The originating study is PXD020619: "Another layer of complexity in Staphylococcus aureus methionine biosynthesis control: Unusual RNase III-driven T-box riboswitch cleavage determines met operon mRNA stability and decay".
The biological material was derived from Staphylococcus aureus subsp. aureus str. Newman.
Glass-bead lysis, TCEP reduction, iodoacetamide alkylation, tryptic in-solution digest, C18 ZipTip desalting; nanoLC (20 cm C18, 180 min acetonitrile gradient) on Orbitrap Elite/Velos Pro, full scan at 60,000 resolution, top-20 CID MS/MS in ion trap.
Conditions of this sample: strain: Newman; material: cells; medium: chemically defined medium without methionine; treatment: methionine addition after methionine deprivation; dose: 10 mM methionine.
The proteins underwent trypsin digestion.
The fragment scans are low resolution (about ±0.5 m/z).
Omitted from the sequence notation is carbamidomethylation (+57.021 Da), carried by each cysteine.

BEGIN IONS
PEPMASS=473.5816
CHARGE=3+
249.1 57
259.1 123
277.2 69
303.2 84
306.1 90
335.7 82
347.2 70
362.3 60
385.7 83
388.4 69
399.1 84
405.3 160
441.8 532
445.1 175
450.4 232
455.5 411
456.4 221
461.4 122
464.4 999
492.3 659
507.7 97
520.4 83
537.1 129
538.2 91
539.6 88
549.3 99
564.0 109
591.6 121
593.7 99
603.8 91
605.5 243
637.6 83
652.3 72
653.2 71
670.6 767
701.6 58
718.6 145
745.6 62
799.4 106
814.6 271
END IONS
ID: VKENDDLISVMR (prob. 90%)
Mods: none
Calculated monoisotopic mass: 1417.7235 Da
Explained intensity: 42%
Backbone bonds with an ion: 5 of 11
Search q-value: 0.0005
Precursor neutral mass: 1417.723 Da
Marked peaks:
| m/z | ion |
|---|---|
| 306.1 | y2 |
| 388.4 | y3-NH3 |
| 405.3 | y3 |
| 455.5 | b8-H2O 2+ |
| 464.4 | b8 2+ |
| 492.3 | y4 |
| 605.5 | y5 |
| 718.6 | y6 |
| 814.6 | b7 |